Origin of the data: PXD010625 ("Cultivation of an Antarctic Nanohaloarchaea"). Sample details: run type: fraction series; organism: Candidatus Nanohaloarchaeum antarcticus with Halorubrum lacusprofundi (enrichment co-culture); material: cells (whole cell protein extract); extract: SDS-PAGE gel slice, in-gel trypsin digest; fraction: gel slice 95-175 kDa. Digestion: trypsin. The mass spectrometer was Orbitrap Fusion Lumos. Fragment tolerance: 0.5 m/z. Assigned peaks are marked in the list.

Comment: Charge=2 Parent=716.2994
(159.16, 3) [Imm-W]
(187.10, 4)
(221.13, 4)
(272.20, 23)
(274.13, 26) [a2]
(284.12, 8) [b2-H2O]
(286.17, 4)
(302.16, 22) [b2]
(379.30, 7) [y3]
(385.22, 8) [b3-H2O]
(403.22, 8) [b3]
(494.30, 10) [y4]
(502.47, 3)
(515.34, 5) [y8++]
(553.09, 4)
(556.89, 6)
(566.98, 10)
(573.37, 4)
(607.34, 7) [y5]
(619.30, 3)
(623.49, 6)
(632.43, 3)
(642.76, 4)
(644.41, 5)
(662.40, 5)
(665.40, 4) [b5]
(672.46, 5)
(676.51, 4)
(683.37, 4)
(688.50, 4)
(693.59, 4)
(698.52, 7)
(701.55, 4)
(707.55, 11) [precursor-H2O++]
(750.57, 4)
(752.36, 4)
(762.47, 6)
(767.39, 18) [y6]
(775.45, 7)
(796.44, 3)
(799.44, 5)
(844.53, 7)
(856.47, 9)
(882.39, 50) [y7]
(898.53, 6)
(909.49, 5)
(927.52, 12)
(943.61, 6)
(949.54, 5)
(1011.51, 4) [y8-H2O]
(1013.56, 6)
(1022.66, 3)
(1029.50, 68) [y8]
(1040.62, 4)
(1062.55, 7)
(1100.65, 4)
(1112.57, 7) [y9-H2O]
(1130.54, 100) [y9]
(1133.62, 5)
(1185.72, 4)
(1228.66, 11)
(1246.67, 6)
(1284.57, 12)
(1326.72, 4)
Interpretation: DWTFDC(cam)IDTMK
How sure: 0.99
Modified residues: carbamidomethylation on C6
Monoisotopic mass: 1430.5846 Da
Intensity explained: 58%
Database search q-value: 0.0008
Observed mass: 1430.584 Da
Residues the ladder does not order: D1-W2, T9-K11